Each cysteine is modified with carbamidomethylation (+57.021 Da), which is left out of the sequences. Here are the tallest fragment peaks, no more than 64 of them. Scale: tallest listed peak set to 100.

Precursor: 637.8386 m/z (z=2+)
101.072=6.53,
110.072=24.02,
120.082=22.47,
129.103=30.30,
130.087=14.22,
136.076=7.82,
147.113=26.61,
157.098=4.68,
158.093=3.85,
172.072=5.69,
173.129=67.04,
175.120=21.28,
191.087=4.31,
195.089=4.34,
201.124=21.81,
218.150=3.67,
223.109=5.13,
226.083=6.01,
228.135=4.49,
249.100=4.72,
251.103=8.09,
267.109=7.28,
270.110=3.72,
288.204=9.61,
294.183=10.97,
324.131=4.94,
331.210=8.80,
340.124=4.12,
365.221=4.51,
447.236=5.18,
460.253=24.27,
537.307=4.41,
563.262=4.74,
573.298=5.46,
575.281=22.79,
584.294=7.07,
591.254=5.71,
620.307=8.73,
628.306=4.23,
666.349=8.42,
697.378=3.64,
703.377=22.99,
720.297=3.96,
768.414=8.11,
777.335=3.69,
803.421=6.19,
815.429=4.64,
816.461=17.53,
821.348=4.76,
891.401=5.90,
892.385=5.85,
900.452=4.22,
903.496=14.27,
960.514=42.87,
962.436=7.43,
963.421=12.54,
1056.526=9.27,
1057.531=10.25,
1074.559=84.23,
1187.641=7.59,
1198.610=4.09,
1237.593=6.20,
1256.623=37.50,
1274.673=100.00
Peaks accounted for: int. GV-CO at 129.103, int. GV at 157.098, y1-NH3 at 158.093, int. NG at 172.072, a2 at 173.129, y1 at 175.120, b2 at 201.124, int. LN at 228.135, y3 at 331.210, y4 at 460.253, y5 at 575.281, y6 at 703.377, b8 at 815.429, y7 at 816.461, y8 at 903.496, y9 at 960.514, y10-NH3 at 1057.531, y10 at 1074.559, y11 at 1187.641, prec at 1274.673
Leading candidate: SLNGSLKDEGVR
Posterior probability: 99%
Error: +0.0 ppm; Explained intensity: 59%; Bonds covered: 10 of 11; From protein: Glutathione-regulated potassium-efflux system ancillary protein KefF (kefF, A0ABY3Z1J0); Position in protein: 14-25; Taxon: Streptomyces rimosus

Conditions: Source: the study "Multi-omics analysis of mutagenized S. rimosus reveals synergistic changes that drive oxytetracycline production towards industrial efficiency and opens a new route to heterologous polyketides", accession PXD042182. The sample originates from Streptomyces rimosus subsp. rimosus. Conditions of this sample: material: cells. The peptides result from digestion with trypsin. Source instrument: Q Exactive HF. Multiply charged fragments may be listed at their singly charged m/z, since the data were charge-deconvoluted.